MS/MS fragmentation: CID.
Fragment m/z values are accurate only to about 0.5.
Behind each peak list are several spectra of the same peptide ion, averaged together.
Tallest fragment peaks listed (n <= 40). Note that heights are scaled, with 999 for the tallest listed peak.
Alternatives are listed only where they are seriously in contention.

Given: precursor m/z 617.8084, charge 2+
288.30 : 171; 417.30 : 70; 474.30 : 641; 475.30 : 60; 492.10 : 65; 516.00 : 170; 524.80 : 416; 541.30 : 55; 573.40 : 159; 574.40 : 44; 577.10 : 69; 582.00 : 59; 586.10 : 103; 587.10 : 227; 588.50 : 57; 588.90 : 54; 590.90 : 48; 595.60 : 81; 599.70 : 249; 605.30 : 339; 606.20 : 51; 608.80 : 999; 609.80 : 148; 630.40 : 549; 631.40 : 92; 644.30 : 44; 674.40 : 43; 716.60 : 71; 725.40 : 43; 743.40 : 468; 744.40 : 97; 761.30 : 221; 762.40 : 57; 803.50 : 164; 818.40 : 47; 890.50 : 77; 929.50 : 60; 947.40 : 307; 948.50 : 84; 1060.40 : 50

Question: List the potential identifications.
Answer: DATGM[Oxidation]IGVGELR
Confidence: confident

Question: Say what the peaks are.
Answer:
288.30,y2
417.30,y3
474.30,y4
573.40,y5
630.40,y6
743.40,y7
890.50,y8
524.80,y10++
492.10,b5
605.30,b6
761.30,b8
818.40,b9
1060.40,b11
725.40,y7-H2O
516.00,y10-H2O++
644.30,b7-H2O
947.40,b10 or y9
608.80,precursor-H2O++
475.30,y4 13C
574.40,y5 13C
606.20,b6 13C
631.40,y6 13C
744.40,y7 13C
762.40,b8 13C

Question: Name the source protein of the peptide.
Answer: Myosin regulatory light chain cdc4 (cdc4, Q09196), residues 89 to 100.

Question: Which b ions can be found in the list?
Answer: b5, b6, b8, b9 and b11.